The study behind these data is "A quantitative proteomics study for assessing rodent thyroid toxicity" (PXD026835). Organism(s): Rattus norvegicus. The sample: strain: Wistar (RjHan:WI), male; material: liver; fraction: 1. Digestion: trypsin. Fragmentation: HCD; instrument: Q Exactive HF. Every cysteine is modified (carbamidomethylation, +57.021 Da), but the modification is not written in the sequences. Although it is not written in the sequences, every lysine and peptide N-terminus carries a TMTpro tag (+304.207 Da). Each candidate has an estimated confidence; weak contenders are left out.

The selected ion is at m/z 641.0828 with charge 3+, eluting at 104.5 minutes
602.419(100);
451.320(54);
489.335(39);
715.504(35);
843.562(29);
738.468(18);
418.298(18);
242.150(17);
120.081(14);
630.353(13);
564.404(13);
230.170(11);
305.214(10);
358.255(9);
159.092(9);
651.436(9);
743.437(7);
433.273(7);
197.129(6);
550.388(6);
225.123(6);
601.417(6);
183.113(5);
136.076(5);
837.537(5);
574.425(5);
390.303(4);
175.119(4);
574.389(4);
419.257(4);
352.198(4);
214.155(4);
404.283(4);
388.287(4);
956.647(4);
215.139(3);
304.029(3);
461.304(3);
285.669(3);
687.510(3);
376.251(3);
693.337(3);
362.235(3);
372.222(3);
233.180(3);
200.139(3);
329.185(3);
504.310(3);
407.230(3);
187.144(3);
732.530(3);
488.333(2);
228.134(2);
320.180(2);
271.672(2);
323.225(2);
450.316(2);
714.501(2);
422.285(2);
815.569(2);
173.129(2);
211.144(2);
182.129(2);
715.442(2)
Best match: LALIQLQVSSIK (prob. 99%)
Precursor mass error: -0.2 ppm
Explained intensity: 66%
Bonds covered: 11 of 11
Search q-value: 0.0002
Protein match: Omega-amidase NIT2 (Nit2, Q497B0)
Organism: Rattus norvegicus
Precursor neutral mass: 1920.227 Da
Annotation:
602.419(100) [b3];
451.320(54) [y1];
489.335(39) [b2];
715.504(35) [b4];
843.562(29) [b5];
738.468(18) [y4];
418.298(18) [b1];
242.150(17) [internal-IQ];
120.081(14) [?];
630.353(13) [?];
564.404(13) [y2];
230.170(11) [?];
305.214(10) [intact tag];
358.255(9) [?];
159.092(9) [?];
651.436(9) [y3];
743.437(7) [?];
433.273(7) [?];
197.129(6) [?];
550.388(6) [?];
225.123(6) [?];
601.417(6) [?];
183.113(5) [?];
136.076(5) [?];
837.537(5) [y5];
574.425(5) [a3];
390.303(4) [a1];
175.119(4) [?];
574.389(4) [?];
419.257(4) [?];
352.198(4) [?];
214.155(4) [internal-IQ-28];
404.283(4) [?];
388.287(4) [?];
956.647(4) [b6];
215.139(3) [?];
304.029(3) [?];
461.304(3) [?];
285.669(3) [?];
687.510(3) [a4];
376.251(3) [?];
693.337(3) [?];
362.235(3) [?];
372.222(3) [?];
233.180(3) [?];
200.139(3) [internal-QV-28];
329.185(3) [?];
504.310(3) [?];
407.230(3) [?];
187.144(3) [?];
732.530(3) [?];
488.333(2) [?];
228.134(2) [internal-QV];
320.180(2) [?];
271.672(2) [?];
323.225(2) [?];
450.316(2) [?];
714.501(2) [?];
422.285(2) [?];
815.569(2) [a5];
173.129(2) [?];
211.144(2) [?];
182.129(2) [?];
715.442(2) [?]